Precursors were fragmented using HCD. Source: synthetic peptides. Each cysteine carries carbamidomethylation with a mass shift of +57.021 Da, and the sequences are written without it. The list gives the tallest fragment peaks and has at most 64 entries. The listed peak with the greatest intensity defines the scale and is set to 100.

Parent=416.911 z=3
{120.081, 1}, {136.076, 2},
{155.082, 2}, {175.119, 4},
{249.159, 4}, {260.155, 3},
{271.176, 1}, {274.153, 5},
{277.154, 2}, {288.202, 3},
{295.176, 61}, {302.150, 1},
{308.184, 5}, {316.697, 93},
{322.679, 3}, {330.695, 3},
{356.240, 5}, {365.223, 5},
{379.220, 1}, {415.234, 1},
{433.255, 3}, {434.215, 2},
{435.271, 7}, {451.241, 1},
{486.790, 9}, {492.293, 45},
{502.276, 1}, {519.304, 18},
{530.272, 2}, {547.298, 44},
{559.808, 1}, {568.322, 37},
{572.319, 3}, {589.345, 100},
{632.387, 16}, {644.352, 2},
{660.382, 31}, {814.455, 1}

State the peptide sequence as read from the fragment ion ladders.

The neutral mass is 1247.711 Da for the 3+ precursor at m/z 416.911.

y fragments, read from the C-terminus, starting with one water and one proton (19.018):
y1 175.119: +156.101 = R
y2 288.202: +113.083 = L/I
y3 435.271: +147.069 = F
y4 492.293: +57.022 = G
y5 589.345: +97.052 = P
Remaining mass between the last y ion and MH+: 659.37 = a gap that this step does not resolve

The b ladder begins at 1.007 (a proton) and is read from the N-terminus:
b2 277.154: +276.147 = a gap that could be L/I + Y
b3 433.255: +156.101 = R
b4 547.298: +114.043 = N
b5 660.382: +113.084 = L/I
b7 814.455: +154.073 = a gap that could be G + P
Going from the last b ion to the whole peptide (MH+ minus water): 416.25 = a gap that this step does not resolve

Reading, N- to C-terminus: {276.147}RNLPGFLR (unresolved stretches are given as masses). Read L as L or I.

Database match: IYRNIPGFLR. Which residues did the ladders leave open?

276.147: IY, 276.147 by calculation
The whole peptide comes to 1247.714 Da, against 1247.711 measured.

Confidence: 99%
Fragment ions: immonium F 120.081, immonium Y 136.076, internal-PG 155.082, y1 175.119, a2 249.159, y2-NH3 271.176, b4++ 274.153, b2 277.154, y2 288.202, y5++ 295.176, internal-PGF 302.150, b5++ 330.695, b6++ 379.220, internal-IPGF 415.234, b3 433.255, internal-YRN 434.215, y3 435.271, y8++ 486.790, y4 492.293, a4 519.304, b4-NH3 530.272, b4 547.298, y9-NH3++ 559.808, y9++ 568.322, y5-NH3 572.319, y5 589.345, a5 632.387, b5 660.382, b7 814.455